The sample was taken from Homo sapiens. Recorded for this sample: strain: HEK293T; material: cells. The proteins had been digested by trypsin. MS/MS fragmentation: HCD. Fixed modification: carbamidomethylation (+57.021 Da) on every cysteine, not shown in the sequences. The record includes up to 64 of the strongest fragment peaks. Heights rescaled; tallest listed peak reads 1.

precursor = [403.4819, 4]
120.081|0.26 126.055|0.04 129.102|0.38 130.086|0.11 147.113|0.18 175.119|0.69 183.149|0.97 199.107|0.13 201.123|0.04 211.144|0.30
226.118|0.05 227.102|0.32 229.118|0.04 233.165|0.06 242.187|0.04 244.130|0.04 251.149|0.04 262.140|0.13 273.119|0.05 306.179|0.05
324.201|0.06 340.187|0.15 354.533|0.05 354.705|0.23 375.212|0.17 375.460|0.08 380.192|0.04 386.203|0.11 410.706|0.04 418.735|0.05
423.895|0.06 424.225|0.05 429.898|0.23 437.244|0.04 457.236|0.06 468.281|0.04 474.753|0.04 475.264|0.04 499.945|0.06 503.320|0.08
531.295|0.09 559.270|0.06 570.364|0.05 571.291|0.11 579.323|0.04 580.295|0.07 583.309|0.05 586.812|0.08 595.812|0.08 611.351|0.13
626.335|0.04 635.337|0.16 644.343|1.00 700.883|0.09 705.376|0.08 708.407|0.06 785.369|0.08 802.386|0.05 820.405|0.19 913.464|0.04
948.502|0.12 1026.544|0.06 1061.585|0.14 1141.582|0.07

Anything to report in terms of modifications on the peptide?
No, none to report.

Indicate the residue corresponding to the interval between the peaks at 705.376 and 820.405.
Observed difference: 115.029. Matching residue: aspartate (D). Residue mass: 115.027.

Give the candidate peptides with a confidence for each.
1) IPLPELKDSDKLDK - 99%

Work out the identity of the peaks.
{"y1-H2O": 129.102, "y1-NH3": 130.086, "y1": 147.113, "a2": 183.149, "internal PE-CO": 199.107, "internal LD-CO": 201.123, "b2": 211.144, "internal PE": 227.102, "internal LD": 229.118, "internal LK": 242.187, "y2-H2O": 244.130, "y2": 262.140, "internal LPE": 340.187, "y9+++": 354.533, "y13++++": 375.212, "y13++++ M+1": 375.460, "y7++": 410.706, "y11+++": 429.898, "internal PELK": 468.281, "y8++": 474.753, "y13+++": 499.945, "y4": 503.320, "y9++": 531.295, "internal PELKD": 583.309, "y10-H2O++": 586.812, "y10++": 595.812, "y11-H2O++": 635.337, "y11++": 644.343, "y12++": 700.883, "y6": 705.376, "y7": 820.405, "y8": 948.502, "y9": 1061.585}